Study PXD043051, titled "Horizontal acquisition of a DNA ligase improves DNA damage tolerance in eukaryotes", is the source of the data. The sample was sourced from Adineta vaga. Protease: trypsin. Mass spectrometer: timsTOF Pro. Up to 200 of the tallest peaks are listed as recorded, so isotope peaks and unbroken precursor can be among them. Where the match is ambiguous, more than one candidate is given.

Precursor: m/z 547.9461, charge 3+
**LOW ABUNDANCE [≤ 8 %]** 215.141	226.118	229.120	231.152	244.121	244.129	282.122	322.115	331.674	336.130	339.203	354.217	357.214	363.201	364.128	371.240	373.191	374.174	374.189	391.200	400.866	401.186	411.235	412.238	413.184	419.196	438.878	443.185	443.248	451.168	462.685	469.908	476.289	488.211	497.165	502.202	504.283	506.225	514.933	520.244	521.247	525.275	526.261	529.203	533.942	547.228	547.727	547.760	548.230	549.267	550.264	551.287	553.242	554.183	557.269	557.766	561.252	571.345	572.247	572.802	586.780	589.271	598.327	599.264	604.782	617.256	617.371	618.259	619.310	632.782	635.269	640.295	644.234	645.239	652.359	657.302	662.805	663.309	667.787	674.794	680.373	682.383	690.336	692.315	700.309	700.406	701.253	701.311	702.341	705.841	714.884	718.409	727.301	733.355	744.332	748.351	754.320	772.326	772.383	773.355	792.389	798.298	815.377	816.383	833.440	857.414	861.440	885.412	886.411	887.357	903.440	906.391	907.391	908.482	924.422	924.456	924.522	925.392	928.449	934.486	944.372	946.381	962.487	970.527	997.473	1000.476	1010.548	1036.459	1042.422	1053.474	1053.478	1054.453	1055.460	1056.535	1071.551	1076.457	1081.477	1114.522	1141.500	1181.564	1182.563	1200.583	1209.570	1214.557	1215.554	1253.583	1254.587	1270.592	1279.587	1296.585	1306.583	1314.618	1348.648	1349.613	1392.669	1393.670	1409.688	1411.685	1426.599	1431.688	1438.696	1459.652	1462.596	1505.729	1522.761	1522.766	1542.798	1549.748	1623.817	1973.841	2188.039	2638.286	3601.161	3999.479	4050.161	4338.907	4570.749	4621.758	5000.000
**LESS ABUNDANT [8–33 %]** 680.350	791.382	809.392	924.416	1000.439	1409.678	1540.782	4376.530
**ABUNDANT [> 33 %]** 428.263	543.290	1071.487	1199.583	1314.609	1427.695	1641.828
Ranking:
- TLIDKFDEHDGPVR (confidence 99%)
PTMs: none; Calculated monoisotopic mass: 1640.8158 Da; Mass error: +0.4 ppm; Share of listed intensity explained: 70%; Cleavages seen: 11 of 13; Order not shown by the fragments: P12-R14
Ions assigned: 371.24 y3; 428.26 y4; 543.29 y5; 680.35 y6; 809.39 y7; 924.42 y8; 1071.49 y9; 1199.58 y10; 1314.61 y11; 438.88 y11^3+; 1427.70 y12; 1540.78 y13; 215.14 b2; 443.25 b4; 571.35 b5; 718.41 b6; 833.44 b7; 962.49 b8; 354.22 y3-NH3; 411.24 y4-NH3; 525.28 y5-H2O; 526.26 y5-NH3; 331.67 y6-H2O^2+; 791.38 y7-H2O; 1053.47 y9-H2O; 1054.45 y9-NH3; 1181.56 y10-H2O; 1409.68 y12-H2O; 705.84 y12-NH3^2+; 1522.77 y13-H2O; 700.41 b6-H2O; 1253.58 b11-H2O; 934.49 a8; 1641.83 precursor; 229.12 int ID; 244.13 int DK; 357.21 int IDK; 391.20 int DKF; 497.17 int DEHD; 504.28 int IDKF; 506.23 int DKFD; 520.24 int KFDE; 529.20 int FDEH; 792.39 y7-H2O 13C; 1182.56 y10-H2O 13C; 1200.58 y10 13C; 1254.59 b11-H2O 13C